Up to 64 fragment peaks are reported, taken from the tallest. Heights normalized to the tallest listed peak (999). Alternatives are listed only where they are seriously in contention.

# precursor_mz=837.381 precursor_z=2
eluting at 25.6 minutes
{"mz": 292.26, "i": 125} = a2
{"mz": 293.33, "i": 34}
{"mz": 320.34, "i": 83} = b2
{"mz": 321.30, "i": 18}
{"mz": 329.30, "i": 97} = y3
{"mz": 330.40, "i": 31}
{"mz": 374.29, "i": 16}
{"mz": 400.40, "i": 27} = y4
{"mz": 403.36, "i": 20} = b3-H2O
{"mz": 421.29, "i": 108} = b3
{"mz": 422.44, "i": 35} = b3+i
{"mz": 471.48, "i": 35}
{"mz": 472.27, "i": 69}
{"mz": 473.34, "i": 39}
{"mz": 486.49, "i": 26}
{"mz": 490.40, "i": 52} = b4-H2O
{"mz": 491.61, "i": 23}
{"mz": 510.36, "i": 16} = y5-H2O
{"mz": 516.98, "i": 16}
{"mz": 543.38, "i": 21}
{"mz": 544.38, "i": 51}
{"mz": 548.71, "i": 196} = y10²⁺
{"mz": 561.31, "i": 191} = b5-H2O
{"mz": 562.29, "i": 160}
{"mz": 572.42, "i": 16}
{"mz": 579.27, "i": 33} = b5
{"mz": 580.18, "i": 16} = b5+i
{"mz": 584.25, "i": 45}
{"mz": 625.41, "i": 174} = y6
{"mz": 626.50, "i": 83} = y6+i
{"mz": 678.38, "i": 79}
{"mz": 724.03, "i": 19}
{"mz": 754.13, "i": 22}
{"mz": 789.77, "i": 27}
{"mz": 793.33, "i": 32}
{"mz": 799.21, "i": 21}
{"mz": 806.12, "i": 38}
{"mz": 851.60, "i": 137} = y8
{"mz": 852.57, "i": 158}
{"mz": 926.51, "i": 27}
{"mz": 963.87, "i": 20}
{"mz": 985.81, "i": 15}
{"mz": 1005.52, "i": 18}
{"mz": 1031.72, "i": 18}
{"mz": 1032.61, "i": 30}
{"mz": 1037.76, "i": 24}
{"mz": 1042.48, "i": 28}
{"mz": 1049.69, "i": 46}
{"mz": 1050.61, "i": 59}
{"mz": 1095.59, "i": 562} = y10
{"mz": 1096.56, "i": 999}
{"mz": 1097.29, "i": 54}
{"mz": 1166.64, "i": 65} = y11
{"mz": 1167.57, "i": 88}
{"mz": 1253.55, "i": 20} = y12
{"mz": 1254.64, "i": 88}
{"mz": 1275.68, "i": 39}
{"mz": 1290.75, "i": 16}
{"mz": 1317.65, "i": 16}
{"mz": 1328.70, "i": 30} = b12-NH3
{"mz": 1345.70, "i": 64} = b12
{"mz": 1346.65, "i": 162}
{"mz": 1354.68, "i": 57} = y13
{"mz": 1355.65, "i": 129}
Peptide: [+57.0215]-YVTSAPM[+15.9949]PEPQAPGR
Match confidence: fair, 65%
Precursor neutral mass: 1672.747 Da

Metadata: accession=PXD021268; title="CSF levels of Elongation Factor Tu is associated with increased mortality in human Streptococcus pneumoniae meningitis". This sample is of Homo sapiens origin. Sample details: material: cerebrospinal fluid; clinical group: pneumococcal meningitis; time: hospital admission, before antibiotics. For digestion, trypsin was used. These are CID spectra acquired on LTQ Orbitrap. Expect fragment mass errors of up to 0.5 m/z.